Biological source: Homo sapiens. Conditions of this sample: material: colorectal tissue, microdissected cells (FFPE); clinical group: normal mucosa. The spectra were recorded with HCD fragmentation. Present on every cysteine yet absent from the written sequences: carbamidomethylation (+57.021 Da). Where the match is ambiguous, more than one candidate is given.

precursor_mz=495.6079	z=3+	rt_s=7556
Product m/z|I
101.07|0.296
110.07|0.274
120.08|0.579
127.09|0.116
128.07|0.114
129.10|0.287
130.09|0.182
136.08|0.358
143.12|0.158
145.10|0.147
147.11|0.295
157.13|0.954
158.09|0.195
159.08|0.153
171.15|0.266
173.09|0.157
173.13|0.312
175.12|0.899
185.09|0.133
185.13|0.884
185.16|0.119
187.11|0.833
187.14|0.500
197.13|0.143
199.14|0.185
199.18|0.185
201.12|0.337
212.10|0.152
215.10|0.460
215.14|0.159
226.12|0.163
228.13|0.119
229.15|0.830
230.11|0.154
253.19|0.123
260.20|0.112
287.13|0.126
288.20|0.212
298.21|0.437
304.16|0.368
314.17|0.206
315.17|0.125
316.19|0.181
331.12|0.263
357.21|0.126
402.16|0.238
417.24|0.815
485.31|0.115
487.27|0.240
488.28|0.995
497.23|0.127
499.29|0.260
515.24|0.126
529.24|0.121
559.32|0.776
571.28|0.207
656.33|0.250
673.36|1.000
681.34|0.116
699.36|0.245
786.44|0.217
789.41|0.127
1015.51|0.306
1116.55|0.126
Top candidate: ALIATGGDINAAIER [0.99]
Mods: none | Elemental formula: C63H109N19O22 | Calculated monoisotopic mass: 1483.7995 Da | Mass error: +1.6 ppm | Explained intensity: 49% | Backbone bonds with an ion: 11 of 14 | Measured neutral mass: 1483.802 Da | Residues the ladder does not order: A1-L2, G6-D8
Peaks accounted for:
  175.12 y1
  304.16 y2
  417.24 y3
  488.28 y4
  559.32 y5
  673.36 y6
  786.44 y7
  1015.51 y10
  1116.55 y11
  185.13 b2
  298.21 b3
  699.36 b8
  158.09 y1-NH3
  287.13 y2-NH3
  656.33 y6-NH3
  157.13 a2
  145.10 internal AT-CO
  159.08 internal TG
  173.09 internal AT
  212.10 internal ATG-H2O
  228.13 internal IN
  230.11 internal ATG
  331.12 internal TGGD